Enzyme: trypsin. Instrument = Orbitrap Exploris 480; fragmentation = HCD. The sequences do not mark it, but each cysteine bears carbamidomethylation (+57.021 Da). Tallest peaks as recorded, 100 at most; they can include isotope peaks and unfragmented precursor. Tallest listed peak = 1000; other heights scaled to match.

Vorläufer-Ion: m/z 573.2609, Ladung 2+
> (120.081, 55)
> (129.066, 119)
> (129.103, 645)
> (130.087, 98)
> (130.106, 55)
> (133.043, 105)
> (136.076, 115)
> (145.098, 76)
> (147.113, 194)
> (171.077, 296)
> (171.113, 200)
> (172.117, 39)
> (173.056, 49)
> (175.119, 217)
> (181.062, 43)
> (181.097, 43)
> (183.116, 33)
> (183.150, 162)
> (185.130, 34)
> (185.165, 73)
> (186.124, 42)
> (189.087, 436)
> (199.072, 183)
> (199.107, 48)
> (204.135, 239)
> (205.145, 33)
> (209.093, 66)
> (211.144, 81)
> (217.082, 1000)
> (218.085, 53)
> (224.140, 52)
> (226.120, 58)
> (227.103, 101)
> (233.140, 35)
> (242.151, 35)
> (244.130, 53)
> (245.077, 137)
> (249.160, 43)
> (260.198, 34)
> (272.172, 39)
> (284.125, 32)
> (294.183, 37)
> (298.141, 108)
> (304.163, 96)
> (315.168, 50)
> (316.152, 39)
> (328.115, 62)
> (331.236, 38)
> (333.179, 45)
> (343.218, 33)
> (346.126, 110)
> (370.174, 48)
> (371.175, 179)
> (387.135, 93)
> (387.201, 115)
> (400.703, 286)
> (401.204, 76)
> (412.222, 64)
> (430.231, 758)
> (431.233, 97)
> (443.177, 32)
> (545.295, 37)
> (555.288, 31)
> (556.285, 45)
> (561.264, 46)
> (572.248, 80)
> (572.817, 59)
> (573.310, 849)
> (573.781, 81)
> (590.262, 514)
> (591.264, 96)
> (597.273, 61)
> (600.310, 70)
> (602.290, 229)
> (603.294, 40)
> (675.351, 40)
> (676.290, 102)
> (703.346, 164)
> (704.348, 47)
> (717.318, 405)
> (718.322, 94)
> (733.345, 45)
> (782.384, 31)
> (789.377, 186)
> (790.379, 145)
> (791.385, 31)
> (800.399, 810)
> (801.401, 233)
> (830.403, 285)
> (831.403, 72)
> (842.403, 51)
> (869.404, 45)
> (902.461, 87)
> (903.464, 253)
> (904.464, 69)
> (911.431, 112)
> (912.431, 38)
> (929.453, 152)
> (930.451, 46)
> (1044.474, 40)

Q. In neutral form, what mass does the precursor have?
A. 1144.507 Da; that is (m/z − 1.00728) times 2.

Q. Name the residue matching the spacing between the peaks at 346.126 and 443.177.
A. Delta = 97.051; match: proline (P) (residue mass 97.053).

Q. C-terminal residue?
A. Lysine [K].

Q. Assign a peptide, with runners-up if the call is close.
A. TDEPICPEGK (secure, 99%)

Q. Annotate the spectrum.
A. y1-H2O (129.103), y1-NH3 (130.087), y1-H2O+i (130.106), immonium C(cam) (133.043), y1 (147.113), internal PI-CO (183.150), y2-H2O (186.124), a2 (189.087), b2-H2O (199.072), internal EP-CO (199.107), y2 (204.135), internal EP-H2O (209.093), internal PI (211.144), b2 (217.082), b2+i (218.085), internal EP (227.103), internal DE (245.077), internal PEG (284.125), y3-H2O (315.168), y3-NH3 (316.152), b3-H2O (328.115), y3 (333.179), b3 (346.126), internal PIC (371.175), internal CPE (387.135), y7²⁺ (400.703), y7²⁺+i (401.204), y4-H2O (412.222), y4 (430.231), y4+i (431.233), b4 (443.177), y5 (590.262), y5+i (591.264), internal PICPE (597.273), y6 (703.346), y6+i (704.348), y7-H2O (782.384), y7 (800.399), y7+i (801.401), y8-H2O (911.431), y8-H2O+i (912.431), y9 (1044.474)